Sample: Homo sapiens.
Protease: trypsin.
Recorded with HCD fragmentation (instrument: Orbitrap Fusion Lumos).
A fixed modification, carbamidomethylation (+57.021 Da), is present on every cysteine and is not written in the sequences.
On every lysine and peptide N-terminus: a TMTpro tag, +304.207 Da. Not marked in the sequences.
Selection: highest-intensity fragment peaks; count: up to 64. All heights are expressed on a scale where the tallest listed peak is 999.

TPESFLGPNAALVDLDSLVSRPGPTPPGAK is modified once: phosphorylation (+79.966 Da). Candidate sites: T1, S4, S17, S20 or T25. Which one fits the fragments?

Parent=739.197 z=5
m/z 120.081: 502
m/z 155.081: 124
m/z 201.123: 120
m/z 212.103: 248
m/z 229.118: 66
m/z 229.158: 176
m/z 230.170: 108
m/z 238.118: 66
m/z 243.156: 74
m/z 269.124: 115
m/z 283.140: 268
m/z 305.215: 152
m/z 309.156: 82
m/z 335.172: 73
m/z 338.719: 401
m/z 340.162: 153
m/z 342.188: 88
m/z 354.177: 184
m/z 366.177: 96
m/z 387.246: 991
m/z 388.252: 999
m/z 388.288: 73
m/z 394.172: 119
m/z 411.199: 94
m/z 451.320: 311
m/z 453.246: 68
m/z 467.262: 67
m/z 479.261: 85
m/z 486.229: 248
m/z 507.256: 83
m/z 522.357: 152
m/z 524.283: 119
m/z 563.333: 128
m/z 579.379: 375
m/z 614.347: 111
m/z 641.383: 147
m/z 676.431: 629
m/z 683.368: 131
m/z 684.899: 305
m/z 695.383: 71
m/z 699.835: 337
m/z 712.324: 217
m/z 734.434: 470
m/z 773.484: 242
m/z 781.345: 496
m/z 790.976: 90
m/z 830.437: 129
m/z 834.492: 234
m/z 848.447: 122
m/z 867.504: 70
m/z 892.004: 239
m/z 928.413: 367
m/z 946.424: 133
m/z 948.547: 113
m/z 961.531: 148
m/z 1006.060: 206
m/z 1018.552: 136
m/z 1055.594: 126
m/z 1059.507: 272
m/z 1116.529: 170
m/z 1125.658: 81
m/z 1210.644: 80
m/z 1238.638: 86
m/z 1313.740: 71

The modification resides on T1; written in full, T[Phospho]PESFLGPNAALVDLDSLVSRPGPTPPGAK. T1, not S4, is consistent with b1 at 486.229 and b3 at 712.324. The signal assigned to b1 at 486.229, y15 2+ at 892.004 and b6 at 1059.507 is compatible with T1 and not with S17. There is a fit between y11 2+ at 684.899, y12 2+ at 734.434 and b6 at 1059.507 and T1, and none between y11 2+ at 684.899, y12 2+ at 734.434 and b6 at 1059.507 and S20.

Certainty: almost certain
Explained peaks:
120.081	immonium F
155.081	GP internal
201.123	SL internal
212.103	PN internal
229.118	DL internal
269.124	GPN internal
283.140	PNA internal
305.215	tag ion
338.719	y4 2+
340.162	GPNA internal
354.177	PNAA internal
387.246	y5 2+
451.320	y1
467.262	PNAAL internal
486.229	b1
522.357	y2
563.333	y9 2+
579.379	y3
614.347	b3-H3PO4
641.383	y10 2+
676.431	y4
684.899	y11 2+
712.324	b3
734.434	y12 2+
773.484	y5
781.345	b4-H2O
790.976	y13 2+
834.492	y14 2+
848.447	b5-H3PO4
892.004	y15 2+
928.413	b5-H2O
946.424	b5
948.547	y16 2+
961.531	b6-H3PO4
1006.060	y17 2+
1018.552	b7-H3PO4
1055.594	y18 2+
1059.507	b6
1116.529	b7
1125.658	y9